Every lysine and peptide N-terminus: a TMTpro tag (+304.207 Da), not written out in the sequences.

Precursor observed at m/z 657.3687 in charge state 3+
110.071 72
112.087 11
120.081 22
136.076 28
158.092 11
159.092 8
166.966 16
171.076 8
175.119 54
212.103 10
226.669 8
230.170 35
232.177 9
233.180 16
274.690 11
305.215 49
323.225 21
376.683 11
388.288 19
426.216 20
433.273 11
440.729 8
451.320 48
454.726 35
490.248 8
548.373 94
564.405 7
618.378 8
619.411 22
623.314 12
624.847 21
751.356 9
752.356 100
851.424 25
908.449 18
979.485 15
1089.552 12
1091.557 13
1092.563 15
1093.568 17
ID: CTGGEVGATSALAPK (99%)
Mods: only the fixed ones; Chemical formula: C72[13C]14H146N18[15N]4O27S; Monoisotopic mass: 1969.0800 Da; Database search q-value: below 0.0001; From protein: Large ribosomal subunit protein uL11 (RPL12, P30050)
Explained peaks:
mz,ion
752.36,b5
548.37,y2
305.22,tag ion
451.32,y1
851.42,b6
619.41,y3
908.45,b7
979.49,b8
623.31,b4
274.69,y2 2+

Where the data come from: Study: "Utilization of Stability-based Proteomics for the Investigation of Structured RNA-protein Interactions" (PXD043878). Sample from Homo sapiens. Recorded for this sample: strain: LNCaP; material: nuclear lysate. Protease for the digest: trypsin. Note that the data were acquired on Orbitrap Exploris 480 with HCD fragmentation.